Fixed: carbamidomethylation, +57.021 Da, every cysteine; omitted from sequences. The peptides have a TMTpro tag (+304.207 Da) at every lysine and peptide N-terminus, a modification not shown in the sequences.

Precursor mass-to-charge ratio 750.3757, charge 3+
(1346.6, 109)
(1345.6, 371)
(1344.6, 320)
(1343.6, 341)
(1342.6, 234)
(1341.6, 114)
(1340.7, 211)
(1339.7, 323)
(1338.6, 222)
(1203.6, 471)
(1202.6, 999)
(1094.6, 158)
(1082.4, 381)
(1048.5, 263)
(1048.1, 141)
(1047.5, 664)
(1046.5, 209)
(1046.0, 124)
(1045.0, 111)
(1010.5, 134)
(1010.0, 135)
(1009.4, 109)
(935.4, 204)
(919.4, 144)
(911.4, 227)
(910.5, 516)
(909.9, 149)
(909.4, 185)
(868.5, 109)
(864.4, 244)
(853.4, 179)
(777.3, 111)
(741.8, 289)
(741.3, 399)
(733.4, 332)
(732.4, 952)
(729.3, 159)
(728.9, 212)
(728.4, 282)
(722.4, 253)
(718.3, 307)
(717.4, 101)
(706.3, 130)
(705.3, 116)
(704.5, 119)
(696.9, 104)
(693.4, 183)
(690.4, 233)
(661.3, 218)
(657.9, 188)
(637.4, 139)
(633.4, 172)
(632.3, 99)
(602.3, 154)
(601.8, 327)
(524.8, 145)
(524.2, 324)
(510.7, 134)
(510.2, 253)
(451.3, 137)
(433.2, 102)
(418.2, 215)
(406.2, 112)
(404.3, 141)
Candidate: GTGLGYGHPGLASSEEAEGR - high
Mods: only the fixed ones
Elemental formula: C89[13C]7H150N26[15N]2O34
Monoisotopic mass: 2248.1045 Da
Bonds covered: 10 of 19
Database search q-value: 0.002
Source protein: RNA-binding protein 6 (RBM6, P78332)
Position in protein: 1067-1086
Organism: Homo sapiens
Matched peaks: 524.2 (b(8) 2+) | 601.8 (y(12) 2+ or b(10) 2+) | 633.4 (b(4)) | 657.9 (b(11) 2+) | 690.4 (b(5)) | 693.4 (b(12) 2+) | 777.3 (y(7)) | 853.4 (b(6)) | 864.4 (y(8)) | 909.4 (b(16) 2+) | 910.5 (b(7)) | 911.4 (b(7) iso1) | 935.4 (y(9)) | 1010.0 (b(18) 2+) | 1047.5 (b(8)) | 1202.6 (y(12)) | 1203.6 (y(12) iso1) | 1339.7 (y(13)) | 1340.7 (y(13) iso1)

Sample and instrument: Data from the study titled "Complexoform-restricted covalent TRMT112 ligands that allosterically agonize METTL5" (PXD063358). Sample origin: Homo sapiens. Proteins were digested with trypsin. The experiment used CID for fragmentation. Fragment m/z values are accurate only to about 0.5.